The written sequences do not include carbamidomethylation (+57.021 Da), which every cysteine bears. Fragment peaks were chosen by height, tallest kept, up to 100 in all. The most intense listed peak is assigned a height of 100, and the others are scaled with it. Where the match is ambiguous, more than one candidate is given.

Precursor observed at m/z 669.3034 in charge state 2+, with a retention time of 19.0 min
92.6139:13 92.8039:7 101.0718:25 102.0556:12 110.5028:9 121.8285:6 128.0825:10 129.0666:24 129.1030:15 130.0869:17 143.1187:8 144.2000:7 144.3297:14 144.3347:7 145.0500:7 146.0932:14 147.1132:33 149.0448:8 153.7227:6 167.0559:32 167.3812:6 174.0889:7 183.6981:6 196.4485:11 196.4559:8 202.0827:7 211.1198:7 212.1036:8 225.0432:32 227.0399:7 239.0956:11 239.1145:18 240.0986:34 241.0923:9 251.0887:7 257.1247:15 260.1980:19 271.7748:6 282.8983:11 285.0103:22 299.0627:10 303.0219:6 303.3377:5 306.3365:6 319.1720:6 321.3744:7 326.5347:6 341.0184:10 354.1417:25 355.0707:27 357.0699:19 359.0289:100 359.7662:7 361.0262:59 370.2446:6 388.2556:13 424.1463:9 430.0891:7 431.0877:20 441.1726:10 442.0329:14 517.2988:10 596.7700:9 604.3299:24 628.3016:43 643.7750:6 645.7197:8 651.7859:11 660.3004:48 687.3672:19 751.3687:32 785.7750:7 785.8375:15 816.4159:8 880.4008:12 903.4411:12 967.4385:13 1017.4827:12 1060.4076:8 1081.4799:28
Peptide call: QQNSEM(+15.99)SEQLK
Confidence: 99%
Modifications: oxidation on M6
Cleavages seen: 9 of 10
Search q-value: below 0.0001
Residues the ladder does not order: none
Ions assigned:
660.3004,p-18^2
240.0986,b2-17
147.1132,y1
751.3687,y6
1081.4799,y9
354.1417,b3-17
101.0718,a1
604.3299,y5
687.3672,y6-64
260.1980,y2
239.1145,b2-18
130.0869,y1-17
257.1247,b2
129.1030,y1-18
388.2556,y3
967.4385,y8
880.4008,y7
102.0556,E immonium
1017.4827,y9-64
903.4411,y8-64
441.1726,b4-17
517.2988,y4
596.7700,y10-17^2
816.4159,y7-64
1060.4076,b9-18
370.2446,y3-18

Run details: The material is from Sparus aurata. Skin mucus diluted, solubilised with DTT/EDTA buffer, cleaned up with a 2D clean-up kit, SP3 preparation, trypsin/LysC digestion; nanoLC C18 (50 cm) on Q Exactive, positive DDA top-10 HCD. The sample: material: skin mucus; treatment: hypoxia. The digesting enzyme was trypsin. MS instrument: Q Exactive.